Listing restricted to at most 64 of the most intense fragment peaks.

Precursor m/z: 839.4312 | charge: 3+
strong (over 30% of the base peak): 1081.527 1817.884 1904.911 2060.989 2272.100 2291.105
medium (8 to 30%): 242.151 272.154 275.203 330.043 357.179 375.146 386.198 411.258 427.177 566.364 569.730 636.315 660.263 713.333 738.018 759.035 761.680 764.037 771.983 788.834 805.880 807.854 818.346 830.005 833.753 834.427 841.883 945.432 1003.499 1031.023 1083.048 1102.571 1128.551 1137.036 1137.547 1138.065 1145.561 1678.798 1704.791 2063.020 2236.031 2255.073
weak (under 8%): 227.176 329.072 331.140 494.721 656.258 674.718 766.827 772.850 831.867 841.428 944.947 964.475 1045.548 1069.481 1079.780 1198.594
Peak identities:
275.203  y(2)
1045.548  y(8)
1102.571  y(9)
1704.791  y(14)
1817.884  y(15)
1904.911  y(16)
2060.989  y(18)
1031.023  y(18)++
1081.527  y(19)++
1145.561  y(20)++
764.037  y(20)+++
227.176  b(2)
2272.100  y(20)-H2O
1137.036  y(20)-NH3++
833.753  prec-NH3+++
242.151  int LQ
1137.547  y(20)-NH3++ isotope
Peptide: LLQTGVSLYNTSHGFHEEEVKK (fairly high, 90%)
Modifications: none
Molecular formula: C112H174N30O36
Theoretical neutral mass: 2515.2707 Da
Mass error: +0.4 ppm
Matched intensity: 48%
Bonds covered: 9 of 21
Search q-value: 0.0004
Protein match: Ethylmalonyl-CoA decarboxylase (Echdc1, Q9D9V3)
Protein positions: 39-60
Species: Mus musculus
Observed mass: 2515.272 Da
Order not fixed by the main ion series: G5-V6, Y9-H13, F15-V20

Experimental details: Species sampled: Mus musculus. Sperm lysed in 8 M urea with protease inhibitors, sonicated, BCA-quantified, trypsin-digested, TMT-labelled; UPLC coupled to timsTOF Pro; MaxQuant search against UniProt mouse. Enzyme: trypsin. The experiment used timsTOF Pro as its mass spectrometer. Fragments with a clear isotope pattern were recalculated as singly charged ions.